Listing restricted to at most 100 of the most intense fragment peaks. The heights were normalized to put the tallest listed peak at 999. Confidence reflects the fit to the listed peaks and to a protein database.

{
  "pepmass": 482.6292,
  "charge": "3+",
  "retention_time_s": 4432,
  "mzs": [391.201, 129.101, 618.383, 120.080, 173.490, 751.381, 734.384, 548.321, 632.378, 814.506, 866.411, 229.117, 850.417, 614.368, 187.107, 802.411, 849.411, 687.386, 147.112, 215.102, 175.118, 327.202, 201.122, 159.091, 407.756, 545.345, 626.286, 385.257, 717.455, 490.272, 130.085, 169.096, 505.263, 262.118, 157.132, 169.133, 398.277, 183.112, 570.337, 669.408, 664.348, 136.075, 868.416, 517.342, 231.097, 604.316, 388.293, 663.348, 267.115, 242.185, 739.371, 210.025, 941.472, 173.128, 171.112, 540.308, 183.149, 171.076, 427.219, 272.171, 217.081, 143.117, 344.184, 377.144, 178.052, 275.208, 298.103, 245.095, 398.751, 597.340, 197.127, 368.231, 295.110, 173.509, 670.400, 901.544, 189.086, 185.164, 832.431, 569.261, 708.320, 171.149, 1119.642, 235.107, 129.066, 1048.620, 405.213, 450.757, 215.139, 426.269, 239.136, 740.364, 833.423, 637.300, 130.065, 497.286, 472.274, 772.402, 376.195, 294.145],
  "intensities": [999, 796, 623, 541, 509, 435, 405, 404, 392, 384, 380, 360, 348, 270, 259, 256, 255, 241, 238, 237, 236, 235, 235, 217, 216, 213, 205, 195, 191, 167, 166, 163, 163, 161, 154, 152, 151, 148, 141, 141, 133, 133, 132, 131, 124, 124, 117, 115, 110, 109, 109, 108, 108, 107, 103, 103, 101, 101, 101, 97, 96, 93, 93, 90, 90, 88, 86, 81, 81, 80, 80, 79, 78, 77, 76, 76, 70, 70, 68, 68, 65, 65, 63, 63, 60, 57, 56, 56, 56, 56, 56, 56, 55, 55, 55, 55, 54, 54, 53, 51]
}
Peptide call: KVVAFSPVTELKK
Probability correct: 99%
Alternative assignments: -
Modifications: none; Elemental formula: C68H116N16O18; Calculated monoisotopic mass: 1444.8654 Da; Bonds covered: 9 of 12; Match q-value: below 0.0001; Protein: ATP-dependent 6-phosphofructokinase, liver type (Pfkl, P12382); Location: 715-727; Protein's organism: Mus musculus; Observed mass: 1444.866 Da
Identified fragments:
ion	m/z
F immonium	120.080
y1-H2O	129.101
y1-NH3	130.085
y1	147.112
y2	275.208
int(TEL)	344.184
y3	388.293
b4	398.277
y7-H2O^2	398.751
int(VAFS)	405.213
y7^2	407.756
int(PVTE)	427.219
int(TELK)	472.274
int(PVTEL)	540.308
b5	545.345
b6-H2O	614.368
y5	618.383
b6	632.378
y6	717.455
y7	814.506
y8	901.544
y10	1119.642
Likely also present: LDADYPLR (2+), giving y1 175.118, b2 229.117, y3 385.257, y4 548.321, y5 663.348, y6 734.384, y7 849.411

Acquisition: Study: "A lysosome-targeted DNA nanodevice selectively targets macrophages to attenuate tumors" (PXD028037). Biological source: Mus musculus. Proteolytic enzyme: trypsin. MS instrument: Orbitrap Fusion Lumos | fragmentation: HCD.